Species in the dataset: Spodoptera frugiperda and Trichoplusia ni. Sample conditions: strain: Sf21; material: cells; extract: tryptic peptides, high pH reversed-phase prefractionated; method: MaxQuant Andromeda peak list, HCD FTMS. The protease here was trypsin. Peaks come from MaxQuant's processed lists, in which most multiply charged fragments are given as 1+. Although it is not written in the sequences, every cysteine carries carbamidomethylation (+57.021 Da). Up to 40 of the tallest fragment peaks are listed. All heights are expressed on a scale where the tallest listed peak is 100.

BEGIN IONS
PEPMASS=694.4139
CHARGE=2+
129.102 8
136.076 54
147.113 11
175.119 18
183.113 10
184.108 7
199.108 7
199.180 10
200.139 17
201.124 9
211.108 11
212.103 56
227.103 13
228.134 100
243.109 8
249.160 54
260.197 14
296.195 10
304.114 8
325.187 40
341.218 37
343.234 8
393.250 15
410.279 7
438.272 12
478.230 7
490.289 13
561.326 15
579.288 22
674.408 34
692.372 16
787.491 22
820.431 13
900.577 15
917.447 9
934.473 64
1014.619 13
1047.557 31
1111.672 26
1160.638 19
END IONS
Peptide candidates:
1. YIPNLILATELK 0.99
Modifications: none
Formula: C66H110N14O18
Intensity explained: 42%
Bonds covered: 9 of 11
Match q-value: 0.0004
Source protein: Spermine synthase isoform X1 (LOC118281842, A0A9R0ETE9)
Protein positions: 37-48
Species: Spodoptera frugiperda
Measured neutral mass: 1386.813 Da
Residues the ladder does not order: Y1-I2, T9-E10
Peak labels: y1-H2O+ at 129.10 | immonium Y at 136.08 | y1+ at 147.11 | a2+ at 249.16 | y2+ at 260.20 | int IPN at 325.19 | int NLI at 341.22 | int IPNL at 438.27 | y4+ at 490.29 | y5+ at 561.33 | y6+ at 674.41 | y7+ at 787.49 | y8+ at 900.58 | y9+ at 1014.62 | y10+ at 1111.67